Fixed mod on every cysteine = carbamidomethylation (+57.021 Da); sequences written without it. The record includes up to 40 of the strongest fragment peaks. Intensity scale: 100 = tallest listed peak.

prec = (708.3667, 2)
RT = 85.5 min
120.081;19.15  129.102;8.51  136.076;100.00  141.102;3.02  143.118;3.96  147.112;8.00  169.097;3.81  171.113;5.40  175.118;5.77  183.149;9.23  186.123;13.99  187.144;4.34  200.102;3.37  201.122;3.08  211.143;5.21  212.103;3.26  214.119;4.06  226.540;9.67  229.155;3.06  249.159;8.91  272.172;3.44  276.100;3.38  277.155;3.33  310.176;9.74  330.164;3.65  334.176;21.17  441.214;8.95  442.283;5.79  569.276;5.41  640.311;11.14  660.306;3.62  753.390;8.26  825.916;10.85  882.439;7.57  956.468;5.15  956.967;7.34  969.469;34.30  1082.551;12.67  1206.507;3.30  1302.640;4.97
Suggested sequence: LGYLSEIAQMYK (prob. 0.99)
Mods: none | Molecular formula: C65H102N14O19S | Share of listed intensity explained: 68% | Bond coverage: 11 of 11 | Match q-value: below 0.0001 | Protein match: Nucleoside-diphosphate sugar epimerase (Ferpe_1332, H9UD16) | Residues: 88-99 | Taxon: Fervidobacterium pennivorans | Observed mass: 1414.719 Da | Order not shown by the fragments: none
Interpreted peaks:
147.112 → y1
310.176 → y2
441.214 → y3
569.276 → y4
640.311 → y5
753.390 → y6
882.439 → y7
969.469 → y8
1082.551 → y9
1302.640 → y11
171.113 → b2
334.176 → b3
129.102 → y1-H2O
143.118 → a2
200.102 → internal AQ
201.122 → internal LS
249.159 → internal YL-CO
277.155 → internal YL
330.164 → internal LSE
136.076 → Imm-Y

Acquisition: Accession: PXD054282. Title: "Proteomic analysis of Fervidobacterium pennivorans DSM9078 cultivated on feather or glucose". The sample is from Fervidobacterium pennivorans DSM 9078. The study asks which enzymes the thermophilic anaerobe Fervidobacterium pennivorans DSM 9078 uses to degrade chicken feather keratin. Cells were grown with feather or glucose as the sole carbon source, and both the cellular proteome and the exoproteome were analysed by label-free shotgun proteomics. Sample details: strain: DSM 9078; genome: CP003260. Digested with trypsin. Acquisition was done on Orbitrap Exploris 480.